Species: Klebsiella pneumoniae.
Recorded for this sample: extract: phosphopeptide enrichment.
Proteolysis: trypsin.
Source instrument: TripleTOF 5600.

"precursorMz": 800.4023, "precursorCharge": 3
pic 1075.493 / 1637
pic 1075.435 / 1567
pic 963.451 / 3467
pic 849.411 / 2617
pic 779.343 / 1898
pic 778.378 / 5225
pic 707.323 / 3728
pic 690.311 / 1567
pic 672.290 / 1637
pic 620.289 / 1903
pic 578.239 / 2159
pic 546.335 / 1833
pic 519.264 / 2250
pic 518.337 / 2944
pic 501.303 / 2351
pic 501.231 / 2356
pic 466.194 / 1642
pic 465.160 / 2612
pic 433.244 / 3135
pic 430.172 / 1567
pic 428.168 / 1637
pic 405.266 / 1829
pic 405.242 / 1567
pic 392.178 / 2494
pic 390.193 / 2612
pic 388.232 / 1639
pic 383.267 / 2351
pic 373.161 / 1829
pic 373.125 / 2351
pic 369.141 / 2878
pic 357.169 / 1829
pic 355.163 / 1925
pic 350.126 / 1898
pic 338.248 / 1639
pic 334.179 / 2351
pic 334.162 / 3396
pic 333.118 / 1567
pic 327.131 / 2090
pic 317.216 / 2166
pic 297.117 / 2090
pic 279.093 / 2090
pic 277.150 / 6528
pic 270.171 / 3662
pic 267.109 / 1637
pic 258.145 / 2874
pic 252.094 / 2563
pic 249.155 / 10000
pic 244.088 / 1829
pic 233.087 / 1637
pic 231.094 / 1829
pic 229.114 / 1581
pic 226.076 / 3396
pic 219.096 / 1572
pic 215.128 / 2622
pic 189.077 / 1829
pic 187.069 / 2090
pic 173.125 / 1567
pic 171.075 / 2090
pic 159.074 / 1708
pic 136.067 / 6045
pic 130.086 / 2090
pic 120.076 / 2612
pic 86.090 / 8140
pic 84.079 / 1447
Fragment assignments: 390.193 -> y3, 620.289 -> y5, 707.323 -> y6, 849.411 -> y8, 963.451 -> y9, 277.150 -> b2, 334.179 -> b3, 433.244 -> b4, 546.335 -> b5, 130.086 -> y1-17, 258.145 -> y2-18, 501.231 -> y4-18, 1075.435 -> y10-17, 249.155 -> a2, 518.337 -> a5, 383.267 -> int(LGVL), 465.160 -> int(YDAD)
Hits:
1. YLGVLLYDADAIENAASTENEK [90%]
Chemical formula: C105H163N25O39 | Explained intensity: 34% | Cleavages seen: 9 of 21 | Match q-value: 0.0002 | Precursor neutral mass: 2398.185 Da